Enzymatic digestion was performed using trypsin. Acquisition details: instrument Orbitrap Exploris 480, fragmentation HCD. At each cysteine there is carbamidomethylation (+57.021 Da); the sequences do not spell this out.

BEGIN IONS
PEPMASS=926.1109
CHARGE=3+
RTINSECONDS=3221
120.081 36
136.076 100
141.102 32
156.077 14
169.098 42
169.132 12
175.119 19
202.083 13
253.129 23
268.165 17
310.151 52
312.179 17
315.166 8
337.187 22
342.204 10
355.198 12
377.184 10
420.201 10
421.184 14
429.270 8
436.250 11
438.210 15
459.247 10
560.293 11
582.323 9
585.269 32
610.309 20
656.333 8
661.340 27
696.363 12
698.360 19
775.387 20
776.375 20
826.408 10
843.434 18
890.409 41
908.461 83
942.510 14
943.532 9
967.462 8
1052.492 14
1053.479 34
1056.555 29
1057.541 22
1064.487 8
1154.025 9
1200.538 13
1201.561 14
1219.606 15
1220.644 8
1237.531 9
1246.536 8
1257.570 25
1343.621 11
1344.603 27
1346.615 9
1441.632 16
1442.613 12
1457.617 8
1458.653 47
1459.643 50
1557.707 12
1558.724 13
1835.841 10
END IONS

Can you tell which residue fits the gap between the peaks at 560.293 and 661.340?
The residue mass of threonine (T) is 101.048, which matches the gap of 101.047.

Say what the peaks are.
- 175.119: y1 +R
- 312.179: y2 +H
- 459.247: y3 +F
- 560.293: y4 +T
- 661.340: y5 +T
- 775.387: y6 +N
- 1052.492: y8 +YN
- 1343.621: y11 +SGF
- 169.098: b2 +AP
- 268.165: b3 +V
- 355.198: b4 +S
- 582.323: b6 +VQ
- 696.363: b7 +N
- 843.434: b8 +F
- 942.510: b9 +V
- 1057.541: b10 +D
- 337.187: b4-H2O
- 436.250: b5-H2O
- 826.408: b8-NH3
- 141.102: a2
- 202.083: internal NS
- 315.166: internal SVQ
- 377.184: internal YVN
- 120.081: Imm-F
- 136.076: Imm-Y

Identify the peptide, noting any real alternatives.
APVSVQNFVDYVNSGFYNNTTFHR (confidence 0.99)

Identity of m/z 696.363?
m/z 696.363 is due to b7, that is, the first 7 residues (APVSVQN), charge 1+.

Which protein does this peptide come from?
Peptidyl-prolyl cis-trans isomerase A (ppiA, P0AFL5, Escherichia coli), residues 49 to 72.

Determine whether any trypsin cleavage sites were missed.
The peptide contains none.